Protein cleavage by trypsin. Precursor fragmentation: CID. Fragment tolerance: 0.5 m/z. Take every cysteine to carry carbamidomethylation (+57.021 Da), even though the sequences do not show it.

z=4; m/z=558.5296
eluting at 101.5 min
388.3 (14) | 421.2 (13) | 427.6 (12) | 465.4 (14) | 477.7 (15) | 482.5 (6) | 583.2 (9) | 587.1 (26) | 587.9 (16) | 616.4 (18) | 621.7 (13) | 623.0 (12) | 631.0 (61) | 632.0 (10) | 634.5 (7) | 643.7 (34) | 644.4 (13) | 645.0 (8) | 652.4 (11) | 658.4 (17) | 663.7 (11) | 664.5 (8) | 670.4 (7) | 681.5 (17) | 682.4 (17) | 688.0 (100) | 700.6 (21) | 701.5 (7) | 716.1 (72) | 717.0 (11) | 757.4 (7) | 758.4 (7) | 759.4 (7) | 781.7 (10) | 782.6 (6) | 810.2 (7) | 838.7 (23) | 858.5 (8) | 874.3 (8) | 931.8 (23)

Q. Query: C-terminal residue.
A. Lysine (K).

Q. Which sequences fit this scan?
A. GIAQDAGGMGLM[Oxidation]IAFTPHDGKK - 90%; else GIAQDAGGM[Oxidation]GLMIAFTPHDGKK - 5%
Positional isomers that this scan does not fully resolve.

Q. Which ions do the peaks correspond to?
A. y6 = 681.5, y8^2 = 465.4, y11^2 = 631.0, y11^3 = 421.2, y13^2 = 716.1, y14^2 = 781.7, y15^2 = 810.2, y16^2 = 838.7, y17^2 = 874.3, y17^3 = 583.2, y18^2 = 931.8, b8 = 670.4, b10 = 858.5, b13^2 = 616.4

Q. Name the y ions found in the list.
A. y6, y8, y11, y13, y14, y15, y16, y17 and y18.

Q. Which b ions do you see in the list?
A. b8, b10 and b13.

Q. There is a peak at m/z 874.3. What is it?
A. mz=874.3; ion=y17^2; description=the last 17 residues (AGGMGLMIAFTPHDGKK), charge 2+

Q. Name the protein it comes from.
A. Acetylornithine aminotransferase (AZI86_07345, A0A150WQS7, Bdellovibrio bacteriovorus), residues 382 to 403 (other genes whose proteins hold it: 1).